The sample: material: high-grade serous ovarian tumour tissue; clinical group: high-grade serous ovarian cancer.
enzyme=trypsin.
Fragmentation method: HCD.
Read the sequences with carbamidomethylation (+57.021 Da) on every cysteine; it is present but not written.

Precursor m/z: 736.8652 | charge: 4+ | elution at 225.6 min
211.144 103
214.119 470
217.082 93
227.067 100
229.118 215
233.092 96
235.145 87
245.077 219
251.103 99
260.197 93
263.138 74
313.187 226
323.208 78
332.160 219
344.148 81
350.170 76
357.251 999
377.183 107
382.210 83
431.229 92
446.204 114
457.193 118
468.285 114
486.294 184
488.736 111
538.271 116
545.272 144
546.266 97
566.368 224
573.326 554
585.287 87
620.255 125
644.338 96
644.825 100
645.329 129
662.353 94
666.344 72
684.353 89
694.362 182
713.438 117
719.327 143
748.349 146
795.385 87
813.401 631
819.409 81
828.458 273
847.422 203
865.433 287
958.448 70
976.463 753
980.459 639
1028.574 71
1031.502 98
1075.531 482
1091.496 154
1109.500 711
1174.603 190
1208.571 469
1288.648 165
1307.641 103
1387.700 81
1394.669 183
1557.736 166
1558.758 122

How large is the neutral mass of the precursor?
The m/z less the proton mass (1.00728), all multiplied by 4, is 2943.432 Da.

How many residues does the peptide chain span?
25 residues long.

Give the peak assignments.
PL internal (211.144); VN internal (214.119); SE internal (217.082); ED-H2O internal (227.067); b2 (229.118); YS-H2O internal (233.092); YV-CO internal (235.145); ED internal (245.077); YS internal (251.103); y2 (260.197); YV internal (263.138); VVN internal (313.187); VYS-H2O internal (332.160); VED internal (344.148); VYS internal (350.170); y3 (357.251); NVY internal (377.183); PETE internal (457.193); y4-H2O (468.285); y4 (486.294); b8²⁺ (488.736); b9²⁺ (538.271); y5 (573.326); PETEY internal (620.255); b11²⁺ (644.825); b11²⁺+i (645.329); b6-H2O (666.344); b6 (684.353); b12²⁺ (694.362); PETEYV internal (719.327); b7-H2O (795.385); b7 (813.401); b14²⁺ (819.409); y7-H2O (847.422); y7 (865.433); b8-H2O (958.448); b8 (976.463); y8 (980.459); b18-H2O²⁺ (1031.502); b9 (1075.531); y9-H2O (1091.496); y9 (1109.500); b10 (1174.603); y10 (1208.571); b11 (1288.648); y11 (1307.641); y12 (1394.669); y13 (1557.736)

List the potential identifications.
DLKPETEYVVNVYSVVEDEYSEPLK
Confidence: firm

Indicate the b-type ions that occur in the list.
b2, b6, b7, b8, b9, b10, b11, b12 and b14.

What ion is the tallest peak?
Peak at m/z 357.251, assigned y3: the last 3 residues (PLK), charge 1+.

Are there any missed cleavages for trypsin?
There are none.

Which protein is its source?
Collagen alpha-1(XII) chain (COL12A1, Q99715), residues 1443 to 1467.